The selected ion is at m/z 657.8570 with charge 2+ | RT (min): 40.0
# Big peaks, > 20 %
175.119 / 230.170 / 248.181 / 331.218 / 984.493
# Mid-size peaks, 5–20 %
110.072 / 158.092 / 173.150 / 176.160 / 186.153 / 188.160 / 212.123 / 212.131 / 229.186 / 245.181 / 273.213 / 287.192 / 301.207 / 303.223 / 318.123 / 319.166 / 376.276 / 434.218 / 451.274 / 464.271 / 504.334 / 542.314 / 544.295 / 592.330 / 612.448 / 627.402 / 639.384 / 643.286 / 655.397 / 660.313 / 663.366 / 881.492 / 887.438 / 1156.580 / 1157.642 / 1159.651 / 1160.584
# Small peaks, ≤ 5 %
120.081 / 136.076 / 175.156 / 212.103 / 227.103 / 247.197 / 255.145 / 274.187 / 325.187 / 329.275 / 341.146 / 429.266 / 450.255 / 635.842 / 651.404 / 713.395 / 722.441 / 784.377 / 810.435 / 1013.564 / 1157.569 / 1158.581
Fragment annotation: 175.119 [y1], 434.218 [y3], 660.313 [y5], 887.438 [y7], 984.493 [y8], 331.218 [b1], 542.314 [b3], 655.397 [b4], 881.492 [b6], 158.092 [y1-NH3], 318.123 [y2-NH3], 643.286 [y5-NH3], 303.223 [a1], 627.402 [a4], 325.187 [PNL internal], 230.170 [cleaved tag]
Proposed sequence: [+229.1629]-TPNLPEVC[+57.0215]R, probability 0.99
Calculated mass: 1313.6965 Da; Mass error: +2.3 ppm; Bonds covered: 6 of 8; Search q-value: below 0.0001; Precursor neutral mass: 1313.699 Da; Order not shown by the fragments: P5-E6, V7-C8
Apparently also in the isolation window: [+229.1629]-AYQAFQK[+229.1629] [z=2] - 376.276 [y1], 464.271 [b2], 504.334 [y2], 592.330 [b3], 651.404 [y3], 663.366 [b4], 722.441 [y4], 810.435 [b5], 1013.564 [y6]

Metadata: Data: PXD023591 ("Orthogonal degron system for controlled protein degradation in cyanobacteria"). Derived from Synechococcus elongatus PCC 7942 = FACHB-805. Proteolytic enzyme: trypsin.